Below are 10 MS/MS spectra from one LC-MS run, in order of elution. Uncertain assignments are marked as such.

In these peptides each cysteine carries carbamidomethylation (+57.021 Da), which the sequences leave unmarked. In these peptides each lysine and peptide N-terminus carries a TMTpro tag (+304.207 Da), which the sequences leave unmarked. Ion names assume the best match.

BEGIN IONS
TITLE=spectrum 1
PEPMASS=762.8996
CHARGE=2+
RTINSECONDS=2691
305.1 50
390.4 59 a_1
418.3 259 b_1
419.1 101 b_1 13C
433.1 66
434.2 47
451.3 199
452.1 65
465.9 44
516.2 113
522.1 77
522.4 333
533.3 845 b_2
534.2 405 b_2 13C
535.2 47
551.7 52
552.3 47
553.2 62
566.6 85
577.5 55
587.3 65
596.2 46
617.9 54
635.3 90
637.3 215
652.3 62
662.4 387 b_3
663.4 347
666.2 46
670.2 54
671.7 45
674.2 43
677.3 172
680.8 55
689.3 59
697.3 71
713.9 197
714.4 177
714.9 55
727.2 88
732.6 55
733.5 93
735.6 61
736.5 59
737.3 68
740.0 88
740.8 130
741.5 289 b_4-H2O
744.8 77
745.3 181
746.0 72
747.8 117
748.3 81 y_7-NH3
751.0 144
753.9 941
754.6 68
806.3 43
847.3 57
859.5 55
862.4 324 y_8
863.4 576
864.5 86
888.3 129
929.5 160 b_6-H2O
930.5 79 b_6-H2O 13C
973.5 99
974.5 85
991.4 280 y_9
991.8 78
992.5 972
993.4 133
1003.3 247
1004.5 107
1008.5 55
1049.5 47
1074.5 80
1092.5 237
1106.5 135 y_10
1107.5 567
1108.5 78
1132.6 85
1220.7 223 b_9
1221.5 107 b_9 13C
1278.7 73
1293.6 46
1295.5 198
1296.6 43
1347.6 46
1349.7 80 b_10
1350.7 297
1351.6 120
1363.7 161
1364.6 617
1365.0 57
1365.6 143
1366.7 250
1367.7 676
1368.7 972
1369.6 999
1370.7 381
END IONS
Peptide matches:
  LDEPSTTTAER via the M+1 peak (confidence 99%)
Backbone bonds with an ion: 5 of 10
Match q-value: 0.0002
Taxon: Streptomyces formicae

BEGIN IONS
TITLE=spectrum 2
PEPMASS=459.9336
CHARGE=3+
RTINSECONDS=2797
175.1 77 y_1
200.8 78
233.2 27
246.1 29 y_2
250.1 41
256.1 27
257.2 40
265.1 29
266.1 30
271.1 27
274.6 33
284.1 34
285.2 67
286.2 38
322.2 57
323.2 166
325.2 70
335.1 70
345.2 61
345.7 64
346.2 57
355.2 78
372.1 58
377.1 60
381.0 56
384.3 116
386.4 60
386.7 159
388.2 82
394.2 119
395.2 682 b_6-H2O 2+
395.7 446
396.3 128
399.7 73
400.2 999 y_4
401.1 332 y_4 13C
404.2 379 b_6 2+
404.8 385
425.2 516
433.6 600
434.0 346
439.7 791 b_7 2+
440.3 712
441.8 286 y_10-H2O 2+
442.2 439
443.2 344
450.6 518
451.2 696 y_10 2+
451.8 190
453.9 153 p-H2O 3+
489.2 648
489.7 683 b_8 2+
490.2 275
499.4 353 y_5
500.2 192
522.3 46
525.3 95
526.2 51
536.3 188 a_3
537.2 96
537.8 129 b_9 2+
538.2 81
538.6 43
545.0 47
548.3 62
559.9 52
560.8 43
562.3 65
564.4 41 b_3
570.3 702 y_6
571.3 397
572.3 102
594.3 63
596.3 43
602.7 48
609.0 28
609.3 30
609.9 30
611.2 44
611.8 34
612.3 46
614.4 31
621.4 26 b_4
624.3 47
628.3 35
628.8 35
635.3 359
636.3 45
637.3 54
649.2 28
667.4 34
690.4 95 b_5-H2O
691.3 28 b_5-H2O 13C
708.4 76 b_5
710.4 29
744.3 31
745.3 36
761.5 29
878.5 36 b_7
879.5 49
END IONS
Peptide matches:
  TASGSVAVPGAR via the M+1 peak (confidence 99%)
Backbone bonds with an ion: 10 of 11
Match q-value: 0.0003
Taxon: Streptomyces formicae

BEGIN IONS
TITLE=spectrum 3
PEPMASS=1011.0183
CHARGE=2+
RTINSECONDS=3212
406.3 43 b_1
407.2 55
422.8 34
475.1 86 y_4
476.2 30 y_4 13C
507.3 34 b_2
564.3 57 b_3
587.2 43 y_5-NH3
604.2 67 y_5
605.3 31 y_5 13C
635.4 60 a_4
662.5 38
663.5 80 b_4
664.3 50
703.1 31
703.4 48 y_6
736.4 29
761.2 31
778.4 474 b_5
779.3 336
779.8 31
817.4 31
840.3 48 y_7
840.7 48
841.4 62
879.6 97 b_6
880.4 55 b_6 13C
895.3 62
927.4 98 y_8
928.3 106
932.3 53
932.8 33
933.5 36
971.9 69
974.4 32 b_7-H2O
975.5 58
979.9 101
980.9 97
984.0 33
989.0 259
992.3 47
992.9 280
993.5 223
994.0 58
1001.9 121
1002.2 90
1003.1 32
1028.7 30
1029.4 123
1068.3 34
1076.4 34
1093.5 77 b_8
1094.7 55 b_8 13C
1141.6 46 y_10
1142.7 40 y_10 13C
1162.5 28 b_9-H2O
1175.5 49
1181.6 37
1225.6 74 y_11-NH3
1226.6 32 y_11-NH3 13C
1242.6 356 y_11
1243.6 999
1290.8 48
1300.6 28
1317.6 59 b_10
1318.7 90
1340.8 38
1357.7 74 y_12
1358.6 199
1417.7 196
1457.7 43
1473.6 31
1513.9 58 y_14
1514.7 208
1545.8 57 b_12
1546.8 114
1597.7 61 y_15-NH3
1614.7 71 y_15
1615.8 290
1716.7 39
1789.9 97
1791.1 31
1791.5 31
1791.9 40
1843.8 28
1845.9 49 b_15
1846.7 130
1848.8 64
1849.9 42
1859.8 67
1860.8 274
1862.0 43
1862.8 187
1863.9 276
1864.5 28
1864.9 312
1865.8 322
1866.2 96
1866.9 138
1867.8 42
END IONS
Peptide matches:
  TTGVDTLTSHVENEGR via the M+1 peak (confidence 99%)
Backbone bonds with an ion: 12 of 15
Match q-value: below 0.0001
Taxon: Streptomyces formicae

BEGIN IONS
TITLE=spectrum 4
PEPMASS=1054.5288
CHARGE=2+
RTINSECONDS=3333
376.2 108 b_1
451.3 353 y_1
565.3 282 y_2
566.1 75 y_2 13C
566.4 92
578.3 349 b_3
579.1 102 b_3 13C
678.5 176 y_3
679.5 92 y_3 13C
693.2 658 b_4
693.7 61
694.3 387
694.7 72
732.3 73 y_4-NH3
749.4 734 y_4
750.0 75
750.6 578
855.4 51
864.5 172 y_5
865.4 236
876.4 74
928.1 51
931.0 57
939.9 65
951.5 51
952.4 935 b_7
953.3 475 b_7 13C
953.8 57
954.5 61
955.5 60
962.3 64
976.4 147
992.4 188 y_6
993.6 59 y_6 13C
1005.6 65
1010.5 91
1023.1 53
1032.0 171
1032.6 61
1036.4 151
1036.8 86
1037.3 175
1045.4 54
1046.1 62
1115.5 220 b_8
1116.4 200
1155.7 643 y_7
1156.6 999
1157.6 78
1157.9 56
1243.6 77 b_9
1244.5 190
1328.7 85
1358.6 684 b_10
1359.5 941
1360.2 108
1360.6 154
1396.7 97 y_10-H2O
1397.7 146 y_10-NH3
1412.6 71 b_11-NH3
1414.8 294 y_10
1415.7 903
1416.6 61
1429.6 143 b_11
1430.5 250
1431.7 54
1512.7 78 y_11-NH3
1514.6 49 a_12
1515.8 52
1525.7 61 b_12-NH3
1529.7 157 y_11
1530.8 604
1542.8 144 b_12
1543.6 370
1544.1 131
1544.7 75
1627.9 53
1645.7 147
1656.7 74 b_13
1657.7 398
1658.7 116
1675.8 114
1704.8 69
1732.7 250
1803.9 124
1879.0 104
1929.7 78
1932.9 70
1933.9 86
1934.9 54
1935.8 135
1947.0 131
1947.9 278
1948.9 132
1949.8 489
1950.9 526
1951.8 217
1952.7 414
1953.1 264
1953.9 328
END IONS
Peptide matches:
  ASDDSGDYQDALNK via the M+1 peak (confidence 95%)
Backbone bonds with an ion: 10 of 13
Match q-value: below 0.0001
Taxon: Streptomyces formicae

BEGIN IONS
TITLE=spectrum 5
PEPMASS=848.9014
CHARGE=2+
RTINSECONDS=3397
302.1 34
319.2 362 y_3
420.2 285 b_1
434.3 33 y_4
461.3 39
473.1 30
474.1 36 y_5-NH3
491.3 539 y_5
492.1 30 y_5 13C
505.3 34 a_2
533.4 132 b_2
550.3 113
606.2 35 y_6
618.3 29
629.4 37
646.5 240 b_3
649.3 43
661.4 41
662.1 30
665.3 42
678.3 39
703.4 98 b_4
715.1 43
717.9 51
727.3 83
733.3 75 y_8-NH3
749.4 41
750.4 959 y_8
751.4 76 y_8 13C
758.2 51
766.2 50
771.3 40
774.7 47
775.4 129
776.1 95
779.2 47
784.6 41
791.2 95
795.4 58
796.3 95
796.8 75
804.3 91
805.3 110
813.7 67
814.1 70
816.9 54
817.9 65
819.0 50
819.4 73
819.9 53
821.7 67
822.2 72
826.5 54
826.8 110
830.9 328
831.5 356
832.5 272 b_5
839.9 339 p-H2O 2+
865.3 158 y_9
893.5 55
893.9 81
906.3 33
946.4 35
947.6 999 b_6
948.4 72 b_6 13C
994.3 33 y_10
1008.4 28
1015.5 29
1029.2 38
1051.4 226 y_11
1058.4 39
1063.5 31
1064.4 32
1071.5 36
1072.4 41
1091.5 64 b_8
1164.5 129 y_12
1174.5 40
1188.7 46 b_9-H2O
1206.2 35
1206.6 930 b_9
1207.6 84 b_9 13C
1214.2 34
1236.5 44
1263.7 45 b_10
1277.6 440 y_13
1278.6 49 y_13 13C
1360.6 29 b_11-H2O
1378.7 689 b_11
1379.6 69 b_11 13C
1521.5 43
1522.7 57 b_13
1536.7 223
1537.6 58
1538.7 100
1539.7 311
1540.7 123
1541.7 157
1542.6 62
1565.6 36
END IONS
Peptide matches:
  DLLGEN[+0.9840]GSDGDGSR (confidence 99%)
Precursor error: +0.6 ppm
Backbone bonds with an ion: 11 of 13
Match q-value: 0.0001
Taxon: Streptomyces formicae

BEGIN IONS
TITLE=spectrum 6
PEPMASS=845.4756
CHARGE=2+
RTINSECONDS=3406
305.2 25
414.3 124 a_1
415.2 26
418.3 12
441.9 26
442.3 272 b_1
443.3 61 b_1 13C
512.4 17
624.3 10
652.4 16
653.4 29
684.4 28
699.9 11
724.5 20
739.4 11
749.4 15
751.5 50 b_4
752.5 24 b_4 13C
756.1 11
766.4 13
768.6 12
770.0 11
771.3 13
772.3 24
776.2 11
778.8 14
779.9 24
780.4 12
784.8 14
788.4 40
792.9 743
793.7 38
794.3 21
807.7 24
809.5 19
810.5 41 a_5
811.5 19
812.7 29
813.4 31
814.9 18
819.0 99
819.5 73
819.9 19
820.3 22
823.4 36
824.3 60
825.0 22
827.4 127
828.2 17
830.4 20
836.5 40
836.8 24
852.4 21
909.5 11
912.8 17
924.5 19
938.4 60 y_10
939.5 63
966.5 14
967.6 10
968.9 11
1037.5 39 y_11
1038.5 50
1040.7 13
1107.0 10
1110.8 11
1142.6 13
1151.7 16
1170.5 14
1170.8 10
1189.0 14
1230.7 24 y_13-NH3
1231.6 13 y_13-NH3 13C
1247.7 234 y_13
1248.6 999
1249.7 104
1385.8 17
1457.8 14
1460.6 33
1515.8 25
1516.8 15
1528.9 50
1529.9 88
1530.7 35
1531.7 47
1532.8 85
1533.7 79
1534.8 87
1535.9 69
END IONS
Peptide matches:
  HPLVSGAGFTGSVR via the M+1 peak (confidence 85%)
Backbone bonds with an ion: 3 of 13
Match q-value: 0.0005
Taxon: Streptomyces formicae

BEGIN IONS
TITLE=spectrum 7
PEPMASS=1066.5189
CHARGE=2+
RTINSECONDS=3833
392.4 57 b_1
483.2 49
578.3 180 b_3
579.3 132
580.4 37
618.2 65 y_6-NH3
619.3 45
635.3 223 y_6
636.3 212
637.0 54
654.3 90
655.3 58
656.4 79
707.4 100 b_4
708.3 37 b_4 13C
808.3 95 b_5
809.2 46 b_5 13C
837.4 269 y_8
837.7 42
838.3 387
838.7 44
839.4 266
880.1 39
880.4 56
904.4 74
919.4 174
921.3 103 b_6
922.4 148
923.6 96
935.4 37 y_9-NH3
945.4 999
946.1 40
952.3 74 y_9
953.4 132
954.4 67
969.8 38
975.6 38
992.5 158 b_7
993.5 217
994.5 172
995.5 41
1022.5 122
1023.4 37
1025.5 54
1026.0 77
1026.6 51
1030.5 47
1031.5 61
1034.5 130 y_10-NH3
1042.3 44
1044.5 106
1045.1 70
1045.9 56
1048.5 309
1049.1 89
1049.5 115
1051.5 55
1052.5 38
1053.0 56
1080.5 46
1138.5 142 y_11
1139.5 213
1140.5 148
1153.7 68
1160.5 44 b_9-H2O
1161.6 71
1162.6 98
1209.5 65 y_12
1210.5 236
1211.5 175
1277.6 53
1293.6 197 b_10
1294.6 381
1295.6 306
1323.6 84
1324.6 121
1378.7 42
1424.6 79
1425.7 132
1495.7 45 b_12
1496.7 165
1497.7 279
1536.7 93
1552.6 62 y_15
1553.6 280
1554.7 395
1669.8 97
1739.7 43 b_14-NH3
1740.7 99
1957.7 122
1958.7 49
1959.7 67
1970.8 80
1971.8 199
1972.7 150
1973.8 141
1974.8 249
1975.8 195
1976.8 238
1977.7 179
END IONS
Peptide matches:
  SADETLASVDSDNFAGAR via the M+2 peak (confidence 50%)
  SADETLASVDSDN[+0.9840]FAGAR via the M+1 peak (confidence 40%)
Taxon: Streptomyces formicae

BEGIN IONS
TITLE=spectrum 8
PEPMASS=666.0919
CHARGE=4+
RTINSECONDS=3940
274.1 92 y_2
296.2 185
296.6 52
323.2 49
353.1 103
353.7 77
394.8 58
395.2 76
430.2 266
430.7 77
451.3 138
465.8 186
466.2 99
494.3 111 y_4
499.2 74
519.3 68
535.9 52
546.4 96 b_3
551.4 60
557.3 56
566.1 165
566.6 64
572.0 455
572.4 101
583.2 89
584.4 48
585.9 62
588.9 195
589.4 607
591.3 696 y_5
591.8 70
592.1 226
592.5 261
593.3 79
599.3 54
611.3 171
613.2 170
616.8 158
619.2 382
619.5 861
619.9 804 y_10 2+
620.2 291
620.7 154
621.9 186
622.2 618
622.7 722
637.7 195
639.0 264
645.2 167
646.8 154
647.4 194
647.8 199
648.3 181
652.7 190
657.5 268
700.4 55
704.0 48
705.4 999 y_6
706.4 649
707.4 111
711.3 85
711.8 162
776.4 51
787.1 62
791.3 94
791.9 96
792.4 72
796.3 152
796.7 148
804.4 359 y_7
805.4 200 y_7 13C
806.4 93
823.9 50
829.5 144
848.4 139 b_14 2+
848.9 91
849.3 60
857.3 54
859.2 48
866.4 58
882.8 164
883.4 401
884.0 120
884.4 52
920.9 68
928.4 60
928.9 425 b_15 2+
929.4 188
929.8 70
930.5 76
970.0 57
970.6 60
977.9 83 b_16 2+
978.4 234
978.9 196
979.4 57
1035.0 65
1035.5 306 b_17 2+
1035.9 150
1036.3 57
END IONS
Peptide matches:
  VAALEAAPHGVTCNCVNPGYVR via the M+2 peak (confidence 98%)
Backbone bonds with an ion: 8 of 21
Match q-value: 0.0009
Taxon: Streptomyces formicae

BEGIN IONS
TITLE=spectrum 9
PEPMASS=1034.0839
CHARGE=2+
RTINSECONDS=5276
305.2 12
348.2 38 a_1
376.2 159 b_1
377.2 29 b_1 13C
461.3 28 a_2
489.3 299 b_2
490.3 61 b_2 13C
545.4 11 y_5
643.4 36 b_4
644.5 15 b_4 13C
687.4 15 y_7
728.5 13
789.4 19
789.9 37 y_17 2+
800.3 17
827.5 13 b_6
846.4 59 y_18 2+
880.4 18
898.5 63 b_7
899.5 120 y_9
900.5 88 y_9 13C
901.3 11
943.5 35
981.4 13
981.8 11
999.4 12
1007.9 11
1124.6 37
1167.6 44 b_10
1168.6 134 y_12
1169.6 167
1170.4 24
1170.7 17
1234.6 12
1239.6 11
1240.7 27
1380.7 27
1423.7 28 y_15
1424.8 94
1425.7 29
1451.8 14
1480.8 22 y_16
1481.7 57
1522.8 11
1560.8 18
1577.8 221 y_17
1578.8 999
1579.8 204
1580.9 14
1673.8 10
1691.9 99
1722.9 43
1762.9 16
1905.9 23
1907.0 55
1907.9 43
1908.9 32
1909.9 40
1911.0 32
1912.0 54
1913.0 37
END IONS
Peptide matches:
  ALPGPSAPGDVLAAAEGLR via the M+1 peak (confidence 99%)
Backbone bonds with an ion: 9 of 18
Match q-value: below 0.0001
Taxon: Streptomyces formicae

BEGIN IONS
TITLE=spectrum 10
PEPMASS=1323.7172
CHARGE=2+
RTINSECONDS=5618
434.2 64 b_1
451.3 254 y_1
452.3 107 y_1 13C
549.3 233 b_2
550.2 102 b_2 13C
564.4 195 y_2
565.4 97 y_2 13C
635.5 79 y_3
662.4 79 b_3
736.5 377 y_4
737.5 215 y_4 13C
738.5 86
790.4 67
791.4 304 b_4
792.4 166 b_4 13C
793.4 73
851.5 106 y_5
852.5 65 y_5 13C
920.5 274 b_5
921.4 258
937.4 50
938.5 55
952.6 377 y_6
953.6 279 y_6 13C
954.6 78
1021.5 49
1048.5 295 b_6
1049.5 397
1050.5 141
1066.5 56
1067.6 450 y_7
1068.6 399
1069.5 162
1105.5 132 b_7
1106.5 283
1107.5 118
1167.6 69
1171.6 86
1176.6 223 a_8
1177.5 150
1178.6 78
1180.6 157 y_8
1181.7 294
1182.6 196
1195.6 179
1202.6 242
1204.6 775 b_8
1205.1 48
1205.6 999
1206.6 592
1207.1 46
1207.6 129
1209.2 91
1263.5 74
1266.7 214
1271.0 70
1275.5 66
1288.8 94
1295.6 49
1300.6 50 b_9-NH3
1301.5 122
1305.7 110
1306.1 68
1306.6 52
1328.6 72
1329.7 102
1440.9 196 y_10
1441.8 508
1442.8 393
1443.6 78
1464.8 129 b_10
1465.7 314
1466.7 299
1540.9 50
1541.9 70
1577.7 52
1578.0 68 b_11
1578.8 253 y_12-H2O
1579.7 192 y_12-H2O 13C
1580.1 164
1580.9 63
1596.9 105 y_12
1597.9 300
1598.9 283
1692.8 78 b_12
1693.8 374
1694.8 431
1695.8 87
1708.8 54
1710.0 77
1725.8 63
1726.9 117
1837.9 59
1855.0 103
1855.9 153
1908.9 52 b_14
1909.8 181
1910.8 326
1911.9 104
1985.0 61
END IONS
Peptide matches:
  EDLEEQGVIFLDTDTALK via the M+2 peak (confidence 95%)
Backbone bonds with an ion: 16 of 17
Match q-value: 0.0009

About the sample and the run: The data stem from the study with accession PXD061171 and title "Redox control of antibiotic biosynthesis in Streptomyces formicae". Source species: Streptomyces formicae. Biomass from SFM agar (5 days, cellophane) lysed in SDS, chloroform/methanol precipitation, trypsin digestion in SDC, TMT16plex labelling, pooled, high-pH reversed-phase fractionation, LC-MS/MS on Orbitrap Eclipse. Sample conditions: material: whole-cell biomass; medium: SFM agar; time: 5 days growth. Cleaved with trypsin. Setup: Orbitrap Eclipse, CID. Expect fragment mass errors of up to 0.5 m/z.